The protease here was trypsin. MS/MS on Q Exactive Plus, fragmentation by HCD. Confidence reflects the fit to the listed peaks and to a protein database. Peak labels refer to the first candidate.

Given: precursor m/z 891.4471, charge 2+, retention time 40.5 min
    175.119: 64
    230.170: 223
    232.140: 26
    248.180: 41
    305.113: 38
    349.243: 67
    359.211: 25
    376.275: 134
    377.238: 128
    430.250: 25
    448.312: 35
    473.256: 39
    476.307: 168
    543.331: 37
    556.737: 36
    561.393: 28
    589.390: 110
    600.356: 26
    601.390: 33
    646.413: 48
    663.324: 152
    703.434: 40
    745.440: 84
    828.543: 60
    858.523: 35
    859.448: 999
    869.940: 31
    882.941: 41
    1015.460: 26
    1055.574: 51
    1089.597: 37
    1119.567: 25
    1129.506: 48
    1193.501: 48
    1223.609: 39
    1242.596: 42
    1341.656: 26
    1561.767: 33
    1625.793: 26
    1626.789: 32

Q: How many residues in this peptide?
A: 15 residues.

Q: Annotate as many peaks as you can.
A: y1 at 175.119, y2 at 232.140, y6 at 663.324, y12 at 1193.501, b1 at 377.238, b2 at 476.307, b3 at 589.390, b4 at 646.413, b5 at 703.434, b9 at 1119.567, y10-CH4SO at 1015.460, y12-CH4SO at 1129.506, y13-CH4SO at 1242.596, y14-CH4SO at 1341.656, b9-CH4SO at 1055.574, a1 at 349.243, a2 at 448.312, a3 at 561.393, precursor-CH4SO^2+ at 859.448, precursor-NH3^2+ at 882.941, intact tag at 230.170

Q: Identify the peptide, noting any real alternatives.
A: (+229.16)-FVIGGPM(+15.99)GDC(+57.02)GLTGR (almost certain)

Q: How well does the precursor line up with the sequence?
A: Calc. m/z 891.4474, error -0.4 ppm.

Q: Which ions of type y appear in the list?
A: y1, y2, y6 and y12.

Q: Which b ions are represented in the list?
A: b1, b2, b3, b4, b5 and b9.